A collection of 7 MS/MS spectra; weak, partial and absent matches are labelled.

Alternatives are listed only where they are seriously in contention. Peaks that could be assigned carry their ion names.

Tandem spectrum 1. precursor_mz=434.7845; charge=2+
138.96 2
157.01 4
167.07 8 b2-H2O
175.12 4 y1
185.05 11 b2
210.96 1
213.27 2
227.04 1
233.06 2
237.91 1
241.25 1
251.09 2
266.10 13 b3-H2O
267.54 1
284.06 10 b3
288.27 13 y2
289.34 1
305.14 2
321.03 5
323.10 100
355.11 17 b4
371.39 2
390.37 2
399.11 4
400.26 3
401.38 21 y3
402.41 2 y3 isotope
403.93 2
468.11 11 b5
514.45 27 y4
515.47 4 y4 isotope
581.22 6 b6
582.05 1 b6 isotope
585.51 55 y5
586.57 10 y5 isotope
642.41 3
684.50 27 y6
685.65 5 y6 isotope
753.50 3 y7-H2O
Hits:
1) (+26)-ASVALLLR (prob. 85%)
Calculated mass: 867.5542 Da
Matched intensity: 64%
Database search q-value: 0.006
Precursor neutral mass: 867.554 Da

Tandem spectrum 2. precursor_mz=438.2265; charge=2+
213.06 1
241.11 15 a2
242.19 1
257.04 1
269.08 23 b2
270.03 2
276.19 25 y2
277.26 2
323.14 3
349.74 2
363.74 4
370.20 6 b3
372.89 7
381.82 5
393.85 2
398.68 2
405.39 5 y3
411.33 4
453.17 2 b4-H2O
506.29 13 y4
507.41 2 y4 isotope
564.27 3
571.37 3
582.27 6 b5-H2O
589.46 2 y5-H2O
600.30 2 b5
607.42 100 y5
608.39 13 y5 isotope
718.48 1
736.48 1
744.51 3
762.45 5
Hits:
1) (+26)-IETTETR (prob. 60%)
Precursor neutral mass: 874.438 Da

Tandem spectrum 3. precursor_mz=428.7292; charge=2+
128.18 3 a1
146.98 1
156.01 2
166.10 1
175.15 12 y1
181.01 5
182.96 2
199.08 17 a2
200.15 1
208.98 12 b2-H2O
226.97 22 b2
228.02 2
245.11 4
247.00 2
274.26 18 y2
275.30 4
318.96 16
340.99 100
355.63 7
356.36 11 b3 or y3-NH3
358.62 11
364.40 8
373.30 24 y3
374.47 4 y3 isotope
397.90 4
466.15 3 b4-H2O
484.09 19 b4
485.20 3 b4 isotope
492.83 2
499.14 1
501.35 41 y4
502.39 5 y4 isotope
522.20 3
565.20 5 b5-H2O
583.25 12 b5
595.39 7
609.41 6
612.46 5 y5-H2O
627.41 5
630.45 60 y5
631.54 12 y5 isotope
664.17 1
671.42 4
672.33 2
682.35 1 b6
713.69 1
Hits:
1) (+26)-EAEQVVR (prob. 85%)
Calculated mass: 855.4450 Da
Matched intensity: 59%
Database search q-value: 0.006
Precursor neutral mass: 855.444 Da

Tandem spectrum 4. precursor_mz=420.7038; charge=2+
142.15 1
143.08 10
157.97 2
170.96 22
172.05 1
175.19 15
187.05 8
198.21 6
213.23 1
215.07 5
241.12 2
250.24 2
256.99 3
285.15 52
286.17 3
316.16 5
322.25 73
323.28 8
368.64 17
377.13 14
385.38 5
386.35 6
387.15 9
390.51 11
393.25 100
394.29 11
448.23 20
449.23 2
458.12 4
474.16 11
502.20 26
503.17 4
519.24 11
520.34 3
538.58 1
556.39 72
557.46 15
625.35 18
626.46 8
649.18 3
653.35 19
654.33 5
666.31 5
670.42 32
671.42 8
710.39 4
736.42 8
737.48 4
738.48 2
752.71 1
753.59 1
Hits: no confident match
Precursor neutral mass: 839.393 Da

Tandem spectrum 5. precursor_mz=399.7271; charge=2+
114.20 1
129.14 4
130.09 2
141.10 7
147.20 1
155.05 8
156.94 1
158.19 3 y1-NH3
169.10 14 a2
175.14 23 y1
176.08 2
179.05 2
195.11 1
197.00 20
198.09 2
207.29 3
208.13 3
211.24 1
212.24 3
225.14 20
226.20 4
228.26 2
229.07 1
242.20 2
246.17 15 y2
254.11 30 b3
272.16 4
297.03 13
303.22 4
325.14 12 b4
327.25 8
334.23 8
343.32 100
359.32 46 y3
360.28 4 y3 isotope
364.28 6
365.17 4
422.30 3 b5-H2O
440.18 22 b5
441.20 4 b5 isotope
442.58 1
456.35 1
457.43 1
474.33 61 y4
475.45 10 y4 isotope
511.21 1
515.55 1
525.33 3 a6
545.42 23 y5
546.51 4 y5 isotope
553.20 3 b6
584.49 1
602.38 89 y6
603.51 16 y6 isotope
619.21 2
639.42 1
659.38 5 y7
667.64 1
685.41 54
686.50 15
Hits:
1) (+26)-LGGADIAR (prob. 75%)
Precursor neutral mass: 797.440 Da

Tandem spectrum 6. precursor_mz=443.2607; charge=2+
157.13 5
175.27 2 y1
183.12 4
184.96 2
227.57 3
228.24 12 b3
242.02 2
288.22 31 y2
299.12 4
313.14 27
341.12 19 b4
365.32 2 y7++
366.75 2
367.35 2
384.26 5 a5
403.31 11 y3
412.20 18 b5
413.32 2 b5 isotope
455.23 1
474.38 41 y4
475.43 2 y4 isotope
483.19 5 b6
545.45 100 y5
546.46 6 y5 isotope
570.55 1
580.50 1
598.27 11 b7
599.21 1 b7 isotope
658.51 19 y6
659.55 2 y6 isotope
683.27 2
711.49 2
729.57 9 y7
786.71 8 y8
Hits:
1) VGAIAAN(deam)IR (prob. 99%)
Elemental formula: C38H68N12O12
Calculated mass: 884.5080 Da
Matched intensity: 84%
Precursor neutral mass: 884.507 Da

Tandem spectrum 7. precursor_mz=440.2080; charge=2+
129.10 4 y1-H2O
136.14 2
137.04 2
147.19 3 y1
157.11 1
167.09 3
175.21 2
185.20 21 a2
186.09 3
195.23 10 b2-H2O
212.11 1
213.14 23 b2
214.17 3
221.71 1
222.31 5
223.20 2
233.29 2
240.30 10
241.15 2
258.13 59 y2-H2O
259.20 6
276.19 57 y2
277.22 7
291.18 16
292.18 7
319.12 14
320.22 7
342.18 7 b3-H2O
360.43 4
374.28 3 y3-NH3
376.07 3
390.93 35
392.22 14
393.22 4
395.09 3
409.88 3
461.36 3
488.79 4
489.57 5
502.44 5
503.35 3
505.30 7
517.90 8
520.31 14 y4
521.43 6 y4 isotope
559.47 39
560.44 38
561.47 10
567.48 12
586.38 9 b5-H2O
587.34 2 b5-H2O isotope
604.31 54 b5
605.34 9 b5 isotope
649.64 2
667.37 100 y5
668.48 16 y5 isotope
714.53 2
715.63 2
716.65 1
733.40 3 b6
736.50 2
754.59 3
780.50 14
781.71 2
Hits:
1) (+26)-VSFEDEK (prob. 85%)
Calculated mass: 878.4022 Da
Matched intensity: 55%
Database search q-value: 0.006
Precursor neutral mass: 878.401 Da

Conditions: This sample is of Bacillus subtilis subsp. subtilis str. 168 origin. Recorded for this sample: strain: 168; material: cells; medium: LB; extract: anti-FLAG affinity pull-down, in-gel tryptic digest. Digestion of the proteins employed trypsin. The instrument used was Q Exactive Plus. Fragments were measured at unit resolution, so match them within 0.5 m/z.